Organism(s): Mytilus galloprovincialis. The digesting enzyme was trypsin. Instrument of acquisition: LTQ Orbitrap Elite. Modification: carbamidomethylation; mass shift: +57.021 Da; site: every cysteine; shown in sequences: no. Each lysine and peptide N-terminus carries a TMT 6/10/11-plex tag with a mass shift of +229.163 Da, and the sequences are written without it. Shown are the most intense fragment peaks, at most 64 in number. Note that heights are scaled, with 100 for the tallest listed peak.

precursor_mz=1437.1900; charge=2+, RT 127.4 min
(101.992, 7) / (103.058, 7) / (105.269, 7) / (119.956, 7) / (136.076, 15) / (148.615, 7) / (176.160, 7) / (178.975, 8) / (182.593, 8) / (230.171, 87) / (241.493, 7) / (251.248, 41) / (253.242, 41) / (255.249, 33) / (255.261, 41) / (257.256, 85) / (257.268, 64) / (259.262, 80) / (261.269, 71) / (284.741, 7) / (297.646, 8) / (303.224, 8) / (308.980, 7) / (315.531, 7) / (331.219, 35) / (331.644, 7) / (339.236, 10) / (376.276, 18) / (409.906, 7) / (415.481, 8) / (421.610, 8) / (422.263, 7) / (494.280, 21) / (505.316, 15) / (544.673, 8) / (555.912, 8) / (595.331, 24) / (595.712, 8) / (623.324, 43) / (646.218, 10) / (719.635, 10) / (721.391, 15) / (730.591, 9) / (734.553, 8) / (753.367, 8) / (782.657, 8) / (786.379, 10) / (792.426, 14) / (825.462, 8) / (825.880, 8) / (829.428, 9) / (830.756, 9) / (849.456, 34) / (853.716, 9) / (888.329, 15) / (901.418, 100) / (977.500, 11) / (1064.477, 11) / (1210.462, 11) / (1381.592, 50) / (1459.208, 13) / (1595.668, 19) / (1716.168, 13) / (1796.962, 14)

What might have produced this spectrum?
TYEYDYTTDVDTTVQGASEEK (secure)

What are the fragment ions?
m/z 901.418: b_5
m/z 230.171: tag ion
m/z 1381.592: b_9
m/z 623.324: b_3
m/z 331.219: b_1
m/z 849.456: y_6
m/z 595.331: a_3
m/z 494.280: b_2
m/z 1595.668: b_11
m/z 376.276: y_1
m/z 721.391: y_4
m/z 136.076: imm. Y
m/z 505.316: y_2
m/z 792.426: y_5
m/z 977.500: y_7
m/z 1064.477: b_6
m/z 786.379: b_4
m/z 303.224: a_1

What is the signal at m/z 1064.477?
mz=1064.477; ion=b_6; description=the first 6 residues (TYEYDY), charge 1+

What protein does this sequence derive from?
Vitellogenin domain-containing protein (MGAL_10B076141, A0A8B6HLJ4), residues 43 to 63.